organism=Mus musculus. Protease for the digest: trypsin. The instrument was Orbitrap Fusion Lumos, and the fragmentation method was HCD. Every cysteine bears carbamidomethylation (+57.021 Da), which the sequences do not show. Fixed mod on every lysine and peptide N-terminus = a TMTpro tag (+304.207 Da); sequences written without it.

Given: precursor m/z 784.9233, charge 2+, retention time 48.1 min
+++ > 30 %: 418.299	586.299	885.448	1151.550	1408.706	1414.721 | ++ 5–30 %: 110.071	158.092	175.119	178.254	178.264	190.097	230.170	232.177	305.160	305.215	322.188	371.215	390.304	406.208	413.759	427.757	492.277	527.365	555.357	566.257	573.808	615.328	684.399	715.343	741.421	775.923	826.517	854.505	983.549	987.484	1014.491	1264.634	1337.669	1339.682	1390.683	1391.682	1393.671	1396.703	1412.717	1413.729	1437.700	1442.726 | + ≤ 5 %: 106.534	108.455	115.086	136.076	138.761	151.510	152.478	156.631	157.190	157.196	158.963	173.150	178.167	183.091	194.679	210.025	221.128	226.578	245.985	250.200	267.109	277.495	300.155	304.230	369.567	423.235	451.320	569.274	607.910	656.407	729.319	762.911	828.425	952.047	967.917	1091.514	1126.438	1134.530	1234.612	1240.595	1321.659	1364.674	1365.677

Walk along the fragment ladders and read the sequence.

Neutral precursor mass: 1567.832 Da, from m/z 784.9233 at charge 2+.

y series, C-terminal end first, starting from the mass of water plus a proton (19.018):
y1 175.119: +156.101 = R
y2 322.188: +147.069 = F
y3 423.235: +101.047 = T
y4 586.299: +163.064 = Y
y5 715.343: +129.044 = E
y6 828.425: +113.082 = L/I
y7 885.448: +57.023 = G
y8 1014.491: +129.043 = E
y9 1151.550: +137.059 = H
Whole peptide (MH+) minus the last y ion: 417.29 = L/I with the terminal +304.21

b ladder from the N-terminus, baseline proton = 1.007:
b1 418.299: +417.292 = L/I with the terminal +304.21
b2 555.357: +137.058 = H
b3 684.399: +129.042 = E
b4 741.421: +57.022 = G
b5 854.505: +113.084 = L/I
b6 983.549: +129.044 = E

Match: LHEGIEYTFR, calculated mass 1567.832 Da. These steps cannot tell L from I.

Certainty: secure
Peak identities: 885.45 is y7 | 1151.55 is y9 | 418.30 is b1 | 586.30 is y4 | 175.12 is y1 | 1014.49 is y8 | 390.30 is a1 | 305.22 is intact tag | 492.28 is b6++ | 555.36 is b2 | 684.40 is b3 | 983.55 is b6 | 427.76 is b5++ | 741.42 is b4 | 322.19 is y2 | 406.21 is y3-NH3 | 854.51 is b5 | 715.34 is y5 | 527.37 is a2 | 573.81 is b7++ | 826.52 is a5 | 615.33 is b8-H2O++ | 305.16 is y2-NH3 | 110.07 is imm(H) | 775.92 is parent-H2O++ | 158.09 is y1-NH3 | 267.11 is HE internal | 828.43 is y6 | 423.24 is y3 | 569.27 is y4-NH3 | 1134.53 is y9-NH3 | 656.41 is a3 | 300.16 is EGI internal | 136.08 is imm(Y)